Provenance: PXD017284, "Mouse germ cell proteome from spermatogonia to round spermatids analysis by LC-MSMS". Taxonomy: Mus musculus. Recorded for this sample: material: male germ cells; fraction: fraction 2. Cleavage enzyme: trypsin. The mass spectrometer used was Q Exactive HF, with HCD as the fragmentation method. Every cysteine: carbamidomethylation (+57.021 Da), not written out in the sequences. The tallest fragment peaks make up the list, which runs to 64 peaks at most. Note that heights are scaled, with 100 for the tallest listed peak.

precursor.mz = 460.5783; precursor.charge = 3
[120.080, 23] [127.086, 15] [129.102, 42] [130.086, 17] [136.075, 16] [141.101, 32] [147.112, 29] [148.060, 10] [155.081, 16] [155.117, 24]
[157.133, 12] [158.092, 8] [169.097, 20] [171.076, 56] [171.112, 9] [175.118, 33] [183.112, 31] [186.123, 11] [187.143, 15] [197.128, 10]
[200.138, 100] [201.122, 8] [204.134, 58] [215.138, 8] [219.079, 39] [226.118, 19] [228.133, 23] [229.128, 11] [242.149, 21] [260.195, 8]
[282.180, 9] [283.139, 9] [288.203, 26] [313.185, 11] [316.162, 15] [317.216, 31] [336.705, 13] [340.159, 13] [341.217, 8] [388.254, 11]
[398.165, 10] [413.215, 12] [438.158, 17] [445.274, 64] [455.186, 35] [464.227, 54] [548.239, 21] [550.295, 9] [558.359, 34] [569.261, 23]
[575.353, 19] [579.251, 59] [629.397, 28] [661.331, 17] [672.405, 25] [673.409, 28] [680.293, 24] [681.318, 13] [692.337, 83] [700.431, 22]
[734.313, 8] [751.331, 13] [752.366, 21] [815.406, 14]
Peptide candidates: {"GPGQDPQAALGALGK": 0.99}
Chemical formula: C59H98N18O20; Calculated mass: 1378.7205 Da; Precursor mass error: -5.4 ppm; Intensity explained: 35%; Bond coverage: 11 of 14; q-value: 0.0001; Protein: Valine--tRNA ligase (Vars1, Q9Z1Q9); Position in protein: 123-137; Organism: Mus musculus; Order taken from the database: G1-P2, G3-Q4, P6-Q7
What each peak is:
[120.080, 23](?) [127.086, 15](a2) [129.102, 42](y1-H2O) [130.086, 17](y1-NH3) [136.075, 16](?) [141.101, 32](?) [147.112, 29](y1) [148.060, 10](?) [155.081, 16](b2) [155.117, 24](?)
[157.133, 12](?) [158.092, 8](?) [169.097, 20](?) [171.076, 56](?) [171.112, 9](?) [175.118, 33](?) [183.112, 31](?) [186.123, 11](y2-H2O) [187.143, 15](?) [197.128, 10](?)
[200.138, 100](?) [201.122, 8](?) [204.134, 58](y2) [215.138, 8](?) [219.079, 39](?) [226.118, 19](?) [228.133, 23](?) [229.128, 11](?) [242.149, 21](ALG internal) [260.195, 8](?)
[282.180, 9](?) [283.139, 9](PGQ internal) [288.203, 26](?) [313.185, 11](AALG internal) [316.162, 15](?) [317.216, 31](y3) [336.705, 13](?) [340.159, 13](b4) [341.217, 8](?) [388.254, 11](y4)
[398.165, 10](PGQD internal) [413.215, 12](?) [438.158, 17](b5-NH3) [445.274, 64](y5) [455.186, 35](b5) [464.227, 54](?) [548.239, 21](?) [550.295, 9](?) [558.359, 34](y6) [569.261, 23](?)
[575.353, 19](?) [579.251, 59](?) [629.397, 28](y7) [661.331, 17](?) [672.405, 25](?) [673.409, 28](?) [680.293, 24](b7) [681.318, 13](?) [692.337, 83](?) [700.431, 22](y8)
[734.313, 8](b8-NH3) [751.331, 13](b8) [752.366, 21](?) [815.406, 14](?)